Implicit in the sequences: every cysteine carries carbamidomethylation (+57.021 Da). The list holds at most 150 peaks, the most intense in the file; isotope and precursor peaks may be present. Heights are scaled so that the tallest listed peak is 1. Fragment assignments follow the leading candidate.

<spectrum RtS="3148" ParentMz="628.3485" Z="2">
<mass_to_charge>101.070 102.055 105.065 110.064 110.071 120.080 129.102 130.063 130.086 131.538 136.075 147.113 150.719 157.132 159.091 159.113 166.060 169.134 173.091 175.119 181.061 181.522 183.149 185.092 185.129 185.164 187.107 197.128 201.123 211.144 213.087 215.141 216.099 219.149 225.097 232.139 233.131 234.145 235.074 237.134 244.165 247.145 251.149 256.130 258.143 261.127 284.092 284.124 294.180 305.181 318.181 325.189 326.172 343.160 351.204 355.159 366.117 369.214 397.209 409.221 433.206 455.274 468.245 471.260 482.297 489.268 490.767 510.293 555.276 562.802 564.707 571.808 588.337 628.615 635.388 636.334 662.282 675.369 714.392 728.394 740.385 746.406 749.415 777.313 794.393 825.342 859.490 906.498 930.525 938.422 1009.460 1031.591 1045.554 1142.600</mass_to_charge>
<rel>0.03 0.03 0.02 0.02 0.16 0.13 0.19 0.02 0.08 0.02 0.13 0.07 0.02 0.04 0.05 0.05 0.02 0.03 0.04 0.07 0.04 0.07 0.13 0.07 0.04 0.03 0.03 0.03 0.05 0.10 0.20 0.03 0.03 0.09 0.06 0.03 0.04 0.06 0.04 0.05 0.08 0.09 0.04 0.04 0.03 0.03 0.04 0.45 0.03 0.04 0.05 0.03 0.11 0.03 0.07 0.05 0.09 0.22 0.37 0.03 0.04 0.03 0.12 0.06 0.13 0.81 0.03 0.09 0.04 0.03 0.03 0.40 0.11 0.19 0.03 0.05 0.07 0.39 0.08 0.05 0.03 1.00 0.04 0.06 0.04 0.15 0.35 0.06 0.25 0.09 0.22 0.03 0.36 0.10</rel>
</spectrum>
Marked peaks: 746.406 -> y8 | 489.268 -> y5 | 284.124 -> int PDA | 571.808 -> y12++ | 675.369 -> y7 | 397.209 -> b4 | 1045.554 -> y11 | 859.490 -> y9 | 930.525 -> y10 | 369.214 -> a4 | 213.087 -> int PD | 129.102 -> y1-H2O | 482.297 -> a5 | 183.149 -> a2 | 468.245 -> int PDAIA | 588.337 -> y6 | 326.172 -> b3 | 1142.600 -> y12 | 211.144 -> b2 | 510.293 -> b5 | 130.086 -> y1-NH3 | 147.113 -> y1 | 185.092 -> int PS | 234.145 -> y2 | 471.260 -> y5-H2O | 728.394 -> y8-H2O | 159.113 -> int SV-CO | 555.276 -> int PDAIAS | 305.181 -> y3 | 749.415 -> b8-H2O | 157.132 -> int AI-CO | 185.129 -> int AI | 256.130 -> int PSA | 197.128 -> int VP | 562.802 -> y12-H2O++ | 258.143 -> int ASV | 187.107 -> int SV | 343.160 -> int PSAS | 169.134 -> int VP-CO
Best candidate: LPDAIASVPSASK - 99%
Modified residues: none | Theoretical neutral mass: 1254.6820 Da | Error: +0.4 ppm | Bonds covered: 11 of 12 | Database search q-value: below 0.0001 | Protein: rRNA-processing protein FCF1, putative (TGME49_319950, A0A125YJB4) | Position in protein: 189-201 | Order not shown by the fragments: P9-S10

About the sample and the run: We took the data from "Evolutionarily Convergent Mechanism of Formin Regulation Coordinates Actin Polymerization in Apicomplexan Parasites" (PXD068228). The sample under study is from Toxoplasma gondii ME49. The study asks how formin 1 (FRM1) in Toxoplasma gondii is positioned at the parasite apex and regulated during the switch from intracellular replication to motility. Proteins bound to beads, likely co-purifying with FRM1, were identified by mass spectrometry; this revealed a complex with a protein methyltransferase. Conditions of this sample: strain: ME49; extract: in-gel tryptic digest. The digestion used trypsin. Recorded on Orbitrap Eclipse.